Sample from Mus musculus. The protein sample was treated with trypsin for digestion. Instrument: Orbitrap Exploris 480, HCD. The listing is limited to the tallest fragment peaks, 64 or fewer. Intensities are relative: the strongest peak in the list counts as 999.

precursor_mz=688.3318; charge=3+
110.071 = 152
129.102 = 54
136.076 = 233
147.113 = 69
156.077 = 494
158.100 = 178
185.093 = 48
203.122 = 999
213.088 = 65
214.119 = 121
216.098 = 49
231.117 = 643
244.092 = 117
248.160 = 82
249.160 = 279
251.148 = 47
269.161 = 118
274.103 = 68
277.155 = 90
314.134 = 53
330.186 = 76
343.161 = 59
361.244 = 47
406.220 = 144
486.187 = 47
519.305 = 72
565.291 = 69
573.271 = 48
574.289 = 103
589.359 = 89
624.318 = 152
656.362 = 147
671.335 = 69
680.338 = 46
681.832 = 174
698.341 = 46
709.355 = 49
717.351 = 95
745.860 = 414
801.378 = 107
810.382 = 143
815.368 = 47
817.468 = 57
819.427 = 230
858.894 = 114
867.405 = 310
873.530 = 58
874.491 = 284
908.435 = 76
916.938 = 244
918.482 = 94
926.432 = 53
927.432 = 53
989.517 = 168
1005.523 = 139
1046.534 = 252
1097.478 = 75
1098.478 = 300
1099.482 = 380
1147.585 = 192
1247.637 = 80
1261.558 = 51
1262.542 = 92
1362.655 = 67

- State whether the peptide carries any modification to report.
  None to report.

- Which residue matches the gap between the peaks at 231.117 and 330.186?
  The distance between the peaks is 99.069, which fits the residue mass of valine (V), 99.068.

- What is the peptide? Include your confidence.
  * MVVNEGADGGQSVYHIHLH (prob. 0.99)

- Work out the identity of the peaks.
  - H immonium, 110.071
- Y immonium, 136.076
- y1, 156.077
- a2, 203.122
- int. VN, 214.119
- int. QS, 216.098
- b2, 231.117
- int. NE, 244.092
- y2, 269.161
- b3, 330.186
- int. VNE, 343.161
- y3, 406.220
- y4, 519.305
- b5, 573.271
- y11^2, 624.318
- y5, 656.362
- y12^2, 681.832
- y13^2, 717.351
- y14^2, 745.860
- y15-18^2, 801.378
- y15^2, 810.382
- y6, 819.427
- y16-17^2, 858.894
- y16^2, 867.405
- y17^2, 916.938
- y8, 1005.523
- y11, 1247.637
- y12, 1362.655

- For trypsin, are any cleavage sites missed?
  The peptide contains none.

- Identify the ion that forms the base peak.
  m/z 203.122 is a2: the first 2 residues (MV), charge 1+, minus CO.

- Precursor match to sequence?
  With a calculated m/z of 688.3303, the error comes to +2.2 ppm.